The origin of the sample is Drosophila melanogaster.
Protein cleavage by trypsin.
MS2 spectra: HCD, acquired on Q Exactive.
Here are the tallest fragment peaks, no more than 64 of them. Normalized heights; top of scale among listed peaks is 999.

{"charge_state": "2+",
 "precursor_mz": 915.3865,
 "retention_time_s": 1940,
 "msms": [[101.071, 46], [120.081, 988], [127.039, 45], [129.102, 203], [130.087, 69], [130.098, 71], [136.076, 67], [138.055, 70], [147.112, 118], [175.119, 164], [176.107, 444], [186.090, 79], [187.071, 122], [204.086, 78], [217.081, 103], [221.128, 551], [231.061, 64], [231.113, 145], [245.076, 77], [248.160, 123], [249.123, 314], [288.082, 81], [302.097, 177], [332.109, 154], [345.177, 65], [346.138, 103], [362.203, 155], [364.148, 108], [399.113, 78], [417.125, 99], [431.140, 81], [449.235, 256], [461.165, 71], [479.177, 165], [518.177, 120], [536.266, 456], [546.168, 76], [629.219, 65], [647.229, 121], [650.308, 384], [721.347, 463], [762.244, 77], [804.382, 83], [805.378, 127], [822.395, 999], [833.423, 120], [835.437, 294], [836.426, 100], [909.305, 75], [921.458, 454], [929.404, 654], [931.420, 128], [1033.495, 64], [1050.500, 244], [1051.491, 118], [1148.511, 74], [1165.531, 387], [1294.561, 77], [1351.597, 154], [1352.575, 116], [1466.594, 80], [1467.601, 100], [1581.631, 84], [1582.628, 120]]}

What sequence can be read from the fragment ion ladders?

Neutral mass 1828.758 Da (precursor m/z 915.3865, 2+).

From a start of water plus a proton (19.018), the y ions read from the C-terminal end:
y1 147.112: +128.094 = K
y2 248.160: +101.048 = T
y3 362.203: +114.043 = N
y4 449.235: +87.032 = S
y5 536.266: +87.031 = S
y6 650.308: +114.042 = N
y7 721.347: +71.039 = A
y8 822.395: +101.048 = T
y9 921.458: +99.063 = V
y10 1050.500: +129.042 = E
y11 1165.531: +115.031 = D
y12 1294.561: +129.030 = E
y13 1351.597: +57.036 = G
Between the last y ion and the whole peptide (MH+): 478.17 = an unassigned stretch

b ladder as read from the N-terminus, with a proton (1.007) as the base:
b2 249.123: +248.116 = a gap that fits F + T (order open)
b3 364.148: +115.025 = D
b4 479.177: +115.029 = D
b? 909.305: +430.128 = an unassigned stretch

The steps fix {248.116}DDGEDEVTANSSNTK, where a mass stands for residues that they leave open.

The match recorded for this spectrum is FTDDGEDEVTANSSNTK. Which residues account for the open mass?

FT weighs 248.116, for the gap of 248.116.
Its calculated mass is 1828.760 Da, and the precursor gives 1828.758.

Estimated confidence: 0.99
Peaks accounted for: 822.395 [y8] | 120.081 [imm F] | 221.128 [a2] | 721.347 [y7] | 536.266 [y5] | 921.458 [y9] | 1165.531 [y11] | 650.308 [y6] | 249.123 [b2] | 449.235 [y4] | 1050.500 [y10] | 129.102 [y1-H2O] | 302.097 [internal DGE] | 479.177 [b4] | 362.203 [y3] | 1351.597 [y13] | 332.109 [internal TDD] | 231.113 [b2-H2O] | 248.160 [y2] | 187.071 [internal GE] | 647.229 [b6-H2O] | 147.112 [y1] | 364.148 [b3] | 346.138 [b3-H2O] | 217.081 [internal TD] | 417.125 [internal DDGE] | 804.382 [y8-H2O] | 431.140 [internal GEDE] | 288.082 [internal DDG] | 245.076 [internal ED] | 1294.561 [y12] | 909.305 [b8] | 1148.511 [y11-NH3] | 461.165 [b4-H2O] | 130.087 [y1-NH3] | 345.177 [y3-NH3] | 231.061 [internal DD]